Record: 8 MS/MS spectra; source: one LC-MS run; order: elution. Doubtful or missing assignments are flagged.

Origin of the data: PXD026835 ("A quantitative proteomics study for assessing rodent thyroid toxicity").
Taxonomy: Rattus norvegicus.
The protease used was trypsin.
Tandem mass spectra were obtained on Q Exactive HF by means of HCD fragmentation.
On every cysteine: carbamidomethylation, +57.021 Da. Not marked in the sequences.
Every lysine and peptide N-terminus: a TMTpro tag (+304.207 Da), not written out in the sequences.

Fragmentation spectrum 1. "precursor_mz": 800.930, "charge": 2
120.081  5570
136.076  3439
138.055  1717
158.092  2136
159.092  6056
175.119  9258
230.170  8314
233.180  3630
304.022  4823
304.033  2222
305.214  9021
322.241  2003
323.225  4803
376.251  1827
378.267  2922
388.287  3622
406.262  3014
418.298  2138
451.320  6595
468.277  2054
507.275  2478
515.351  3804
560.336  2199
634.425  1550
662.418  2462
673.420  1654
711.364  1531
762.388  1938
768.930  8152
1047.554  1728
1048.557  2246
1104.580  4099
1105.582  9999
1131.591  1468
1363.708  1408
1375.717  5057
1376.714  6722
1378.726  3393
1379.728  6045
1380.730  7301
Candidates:
* TM(+15.99)ALTWASSGVR picked at isotope +1: 80%
* another sequence or form: 20%
Peak identities:
158.092: y1-NH3
159.092: Imm-W
175.119: y1
305.214: cleaved tag
378.267: a1
406.262: b1
560.336: b3-CH4SO
673.420: b4-CH4SO
762.388: y7
1047.554: y10
1048.557: y10 isotope

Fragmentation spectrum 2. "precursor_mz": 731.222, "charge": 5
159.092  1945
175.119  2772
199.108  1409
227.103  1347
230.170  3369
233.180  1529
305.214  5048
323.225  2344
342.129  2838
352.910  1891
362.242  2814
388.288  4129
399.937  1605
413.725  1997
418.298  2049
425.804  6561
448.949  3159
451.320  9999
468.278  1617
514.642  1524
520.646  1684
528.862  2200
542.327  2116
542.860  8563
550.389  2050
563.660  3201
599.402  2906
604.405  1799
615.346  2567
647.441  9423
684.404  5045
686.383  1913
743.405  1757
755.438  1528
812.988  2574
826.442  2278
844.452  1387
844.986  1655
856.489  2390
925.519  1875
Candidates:
* IKPHLM(+15.99)SQELPEDWDKQPVK picked at isotope +1: 99%
Peak identities:
159.092: Imm-W
199.108: int(PE-CO)
227.103: int(PE)
305.214: cleaved tag
342.129: int(PED)
362.242: b4 3+
399.937: b5 3+
418.298: b1
425.804: b2 2+
448.949: b6 3+
451.320: y1
520.646: b8 3+
542.860: b4 2+
550.389: y2
563.660: b9 3+
599.402: b5 2+
604.405: y5 2+
647.441: y3
844.986: b9 2+
925.519: y10 2+

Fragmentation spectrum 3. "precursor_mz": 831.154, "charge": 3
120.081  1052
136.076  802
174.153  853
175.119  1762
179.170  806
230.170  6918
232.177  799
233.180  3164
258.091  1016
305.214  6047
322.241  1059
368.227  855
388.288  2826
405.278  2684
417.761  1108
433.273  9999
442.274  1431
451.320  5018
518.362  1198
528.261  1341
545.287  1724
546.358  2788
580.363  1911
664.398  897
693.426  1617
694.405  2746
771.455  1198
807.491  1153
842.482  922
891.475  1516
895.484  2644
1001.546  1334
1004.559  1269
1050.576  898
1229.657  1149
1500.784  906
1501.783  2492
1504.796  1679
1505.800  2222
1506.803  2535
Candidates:
* QLFSDKLNEINEK picked at isotope +1: 99%
Peak identities:
120.081: Imm-F
305.214: cleaved tag
405.278: a1
433.273: b1
451.320: y1
518.362: a2
546.358: b2
580.363: y2
664.398: b6 2+
693.426: b3
694.405: y3
807.491: y4
842.482: b9 2+
895.484: b5
1050.576: y6

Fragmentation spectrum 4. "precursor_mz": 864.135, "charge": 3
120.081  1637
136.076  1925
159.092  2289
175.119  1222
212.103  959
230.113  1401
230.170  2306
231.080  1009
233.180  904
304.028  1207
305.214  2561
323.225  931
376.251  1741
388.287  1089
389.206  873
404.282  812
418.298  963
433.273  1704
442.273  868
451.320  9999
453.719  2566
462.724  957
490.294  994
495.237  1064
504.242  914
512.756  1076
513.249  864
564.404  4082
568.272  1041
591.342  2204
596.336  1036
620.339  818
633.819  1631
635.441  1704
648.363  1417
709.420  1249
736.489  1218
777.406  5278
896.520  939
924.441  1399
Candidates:
* AGGTGEM(+15.99)TQLLNSLCTAIK picked at isotope +1: 99%
Peak identities:
212.103: int(TQ-H2O)
230.113: int(TQ)
305.214: cleaved tag
376.251: b1
433.273: b2
451.320: y1
490.294: b3
564.404: y2
591.342: b4
635.441: y3
648.363: b5
736.489: y4
777.406: b6
896.520: y5
924.441: b7

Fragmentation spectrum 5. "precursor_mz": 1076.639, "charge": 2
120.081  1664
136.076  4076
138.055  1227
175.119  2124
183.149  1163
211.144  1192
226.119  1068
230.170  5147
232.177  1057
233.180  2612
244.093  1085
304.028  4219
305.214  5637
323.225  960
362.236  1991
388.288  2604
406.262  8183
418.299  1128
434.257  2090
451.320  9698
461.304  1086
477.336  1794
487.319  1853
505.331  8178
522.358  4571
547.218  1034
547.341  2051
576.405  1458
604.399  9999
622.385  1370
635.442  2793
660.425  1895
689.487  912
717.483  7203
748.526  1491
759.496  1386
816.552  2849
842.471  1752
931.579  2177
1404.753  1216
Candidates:
* TVVLVDQTEDILAK: 99%
Peak identities:
244.093: int(DQ)
305.214: cleaved tag
406.262: b1
451.320: y1
477.336: a2
487.319: b2-H2O
505.331: b2
522.358: y2
576.405: a3
604.399: b3
635.442: y3
689.487: a4
717.483: b4
748.526: y4
816.552: b5
931.579: b6
1404.753: b10

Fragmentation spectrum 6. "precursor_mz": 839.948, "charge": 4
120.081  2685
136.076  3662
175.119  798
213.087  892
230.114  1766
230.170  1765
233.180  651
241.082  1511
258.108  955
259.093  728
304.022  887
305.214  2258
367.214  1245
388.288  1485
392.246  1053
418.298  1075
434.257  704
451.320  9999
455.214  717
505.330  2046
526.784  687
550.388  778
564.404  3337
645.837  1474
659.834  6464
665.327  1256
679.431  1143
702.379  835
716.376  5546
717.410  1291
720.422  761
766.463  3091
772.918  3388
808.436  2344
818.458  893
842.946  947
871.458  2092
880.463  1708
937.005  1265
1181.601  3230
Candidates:
* SIPDTYAEHLIASGLMTQEEVSDIK picked at isotope +1: 99%
Peak identities:
136.076: Imm-Y
213.087: int(PD)
230.114: int(TQ)
241.082: int(EE-H2O)
258.108: int(QE)
259.093: int(EE)
305.214: cleaved tag
392.246: b1
451.320: y1
505.330: b2
564.404: y2
659.834: b9 2+
679.431: y3
716.376: b10 2+
717.410: b4
766.463: y4
772.918: b11 2+
808.436: b12 2+
818.458: b5
842.946: b13-H2O 2+
871.458: b14-H2O 2+
880.463: b14 2+
937.005: b15 2+
1181.601: b8

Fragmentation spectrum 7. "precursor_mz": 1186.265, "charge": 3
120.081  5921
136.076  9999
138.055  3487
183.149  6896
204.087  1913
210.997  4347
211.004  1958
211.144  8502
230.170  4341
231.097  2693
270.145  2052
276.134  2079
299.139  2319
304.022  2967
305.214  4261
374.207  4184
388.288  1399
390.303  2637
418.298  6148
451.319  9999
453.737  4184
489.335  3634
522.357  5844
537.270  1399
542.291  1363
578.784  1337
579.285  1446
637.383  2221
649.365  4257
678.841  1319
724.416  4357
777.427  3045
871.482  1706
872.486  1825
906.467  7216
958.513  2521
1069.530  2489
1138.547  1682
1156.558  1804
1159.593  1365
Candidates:
* IACQEYSVTEFQPLYYVAESFSDAK picked at isotope +3: 99%
Peak identities:
120.081: Imm-F
136.076: Imm-Y
183.149: int(PL-CO)
211.144: int(PL)
231.097: int(TE)
276.134: int(FQ)
305.214: cleaved tag
374.207: int(PLY)
390.303: a1
418.298: b1
451.319: y1
489.335: b2
522.357: y2
537.270: int(PLYY)
637.383: y3
649.365: b3
724.416: y4
777.427: b4
871.482: y5
872.486: y5 isotope
906.467: b5
958.513: y6
1069.530: b6
1138.547: b7-H2O
1156.558: b7

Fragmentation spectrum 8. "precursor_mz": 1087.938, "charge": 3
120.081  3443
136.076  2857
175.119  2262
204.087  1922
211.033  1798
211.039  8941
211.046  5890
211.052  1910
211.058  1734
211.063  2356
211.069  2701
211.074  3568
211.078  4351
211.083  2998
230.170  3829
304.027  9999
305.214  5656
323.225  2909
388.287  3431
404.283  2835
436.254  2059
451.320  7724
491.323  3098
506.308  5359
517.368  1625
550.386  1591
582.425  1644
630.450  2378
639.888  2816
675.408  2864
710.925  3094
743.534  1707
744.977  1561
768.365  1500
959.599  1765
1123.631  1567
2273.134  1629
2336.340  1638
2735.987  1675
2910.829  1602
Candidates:
* MLKPAEAALYTDALNEVISDFIAR picked at isotope +2: 90%
Peak identities:
120.081: Imm-F
136.076: Imm-Y
175.119: y1
305.214: cleaved tag
436.254: b1
491.323: b3 2+
506.308: y4
639.888: b6 2+
675.408: b7 2+
710.925: b8 2+